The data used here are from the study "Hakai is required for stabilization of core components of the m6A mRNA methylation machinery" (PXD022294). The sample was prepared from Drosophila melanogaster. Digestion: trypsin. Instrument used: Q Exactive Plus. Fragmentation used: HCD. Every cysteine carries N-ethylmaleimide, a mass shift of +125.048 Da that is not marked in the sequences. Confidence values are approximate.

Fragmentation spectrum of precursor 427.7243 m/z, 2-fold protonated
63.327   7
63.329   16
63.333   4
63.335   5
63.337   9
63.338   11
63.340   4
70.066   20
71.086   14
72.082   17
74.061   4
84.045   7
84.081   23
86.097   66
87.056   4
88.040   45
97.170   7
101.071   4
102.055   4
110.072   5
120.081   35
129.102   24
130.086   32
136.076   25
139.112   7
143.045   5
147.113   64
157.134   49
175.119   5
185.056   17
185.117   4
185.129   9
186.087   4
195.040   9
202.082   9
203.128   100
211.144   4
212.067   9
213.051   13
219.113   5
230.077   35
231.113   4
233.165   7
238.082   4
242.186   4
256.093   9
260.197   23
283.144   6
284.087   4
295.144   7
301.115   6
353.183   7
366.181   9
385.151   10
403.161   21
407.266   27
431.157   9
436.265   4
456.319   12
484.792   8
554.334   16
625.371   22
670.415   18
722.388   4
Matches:
- DNAFFIK [very strong]
Modifications: none
Calculated monoisotopic mass: 853.4334 Da
Explained intensity: 51%
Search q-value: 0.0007
From protein: tRNA (cytosine(34)-C(5))-methyltransferase (Nsun2, Q9W4M9)
Location: 38-44
Protein's organism: Drosophila melanogaster
Order not shown by the fragments: D1-N2
Peak assignments: 147.11 (y1), 260.20 (y2), 407.27 (y3), 554.33 (y4), 625.37 (y5), 230.08 (b2), 301.12 (b3), 129.10 (y1-H2O), 130.09 (y1-NH3), 242.19 (y2-H2O), 722.39 (y6-NH3), 212.07 (b2-H2O), 213.05 (b2-NH3), 284.09 (b3-NH3), 431.16 (b4-NH3), 88.04 (a1), 202.08 (a2), 186.09 (int. NA), 219.11 (int. AF), 295.14 (int. FF), 366.18 (int. AFF), 84.08 (imm(K-NH3)), 86.10 (imm(L/I)), 87.06 (imm(N)), 120.08 (imm(F))